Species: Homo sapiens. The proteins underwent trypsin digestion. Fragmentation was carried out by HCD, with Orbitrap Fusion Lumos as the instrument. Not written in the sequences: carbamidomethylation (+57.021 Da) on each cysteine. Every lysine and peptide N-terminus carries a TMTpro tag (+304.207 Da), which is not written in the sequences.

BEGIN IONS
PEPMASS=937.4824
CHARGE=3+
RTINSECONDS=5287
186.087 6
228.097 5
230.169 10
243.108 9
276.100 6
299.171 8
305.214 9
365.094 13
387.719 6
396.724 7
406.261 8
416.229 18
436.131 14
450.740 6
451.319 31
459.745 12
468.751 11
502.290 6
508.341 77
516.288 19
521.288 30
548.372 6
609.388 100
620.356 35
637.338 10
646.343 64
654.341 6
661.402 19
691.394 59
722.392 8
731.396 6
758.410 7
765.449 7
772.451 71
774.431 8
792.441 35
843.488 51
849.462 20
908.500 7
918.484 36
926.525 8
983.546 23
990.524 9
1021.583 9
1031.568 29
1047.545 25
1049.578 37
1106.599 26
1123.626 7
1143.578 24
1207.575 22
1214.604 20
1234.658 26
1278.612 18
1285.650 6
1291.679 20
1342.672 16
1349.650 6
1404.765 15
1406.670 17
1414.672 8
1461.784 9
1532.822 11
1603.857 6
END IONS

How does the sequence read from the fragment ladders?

The precursor at m/z 937.4824 with charge 3+ has a neutral mass of 2809.425 Da.

y ladder, starting at 19.018 for water plus a proton, read from the C-terminus:
y1 451.319: +432.301 = K(+304.21)
y2 508.341: +57.022 = G
y3 609.388: +101.047 = T
y4 772.451: +163.063 = Y
y5 843.488: +71.037 = A
y6 990.524: +147.036 = M(+15.99)
y7 1047.545: +57.021 = G
y8 1207.575: +160.030 = C(+57.02)
y9 1278.612: +71.037 = A
y10 1349.650: +71.038 = A
y11 1406.670: +57.020 = G
The whole peptide (MH+) lies 1403.76 above the last y ion, matching a gap of unknown composition

In the b series, reading runs from the N-terminus and begins at a proton (1.007):
b1 406.261: +405.254 = T with the terminal +304.21
b2 521.288: +115.027 = D
b3 620.356: +99.068 = V
b4 691.394: +71.038 = A
b5 792.441: +101.047 = T
b6 849.462: +57.021 = G
b8 1049.578: +200.116 = a gap that could be L/I + S, or T + V
b9 1106.599: +57.021 = G
b10 1234.658: +128.059 = Q
b11 1291.679: +57.021 = G
b12 1404.765: +113.086 = L/I
b13 1461.784: +57.019 = G
b14 1532.822: +71.038 = A
b15 1603.857: +71.035 = A

Result: TDVATG<200.116>GQGLGAACGM(+15.99)AYTGK, incomplete where a mass is shown. L is written for L/I.

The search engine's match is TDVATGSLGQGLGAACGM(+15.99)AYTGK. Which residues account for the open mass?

The gap of 200.116 is SL, calculated 200.116.
Total: 2809.424 Da calculated, 2809.425 Da from the precursor.

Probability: 99%
Peaks accounted for: y1 = 451.319, y2 = 508.341, y3 = 609.388, y4 = 772.451, y5 = 843.488, y6 = 990.524, y7 = 1047.545, y8 = 1207.575, y9 = 1278.612, y10 = 1349.650, y11 = 1406.670, b1 = 406.261, b2 = 521.288, b3 = 620.356, b4 = 691.394, b5 = 792.441, b6 = 849.462, b8 = 1049.578, b9 = 1106.599, b10 = 1234.658, b11 = 1291.679, b12 = 1404.765, b13 = 1461.784, b14 = 1532.822, b15 = 1603.857, y6-CH4SO = 926.525, y7-CH4SO = 983.546, y8-CH4SO = 1143.578, y10-CH4SO = 1285.650, y11-CH4SO = 1342.672, b5-H2O = 774.431, b7-H2O = 918.484, b8-H2O = 1031.568, a8 = 1021.583, int GQ = 186.087, int GQG = 243.108, int GM(+15.99)A = 276.100, int LGQ = 299.171, int CGM(+15.99) = 365.094, int ACGM(+15.99) = 436.131, whole tag = 305.214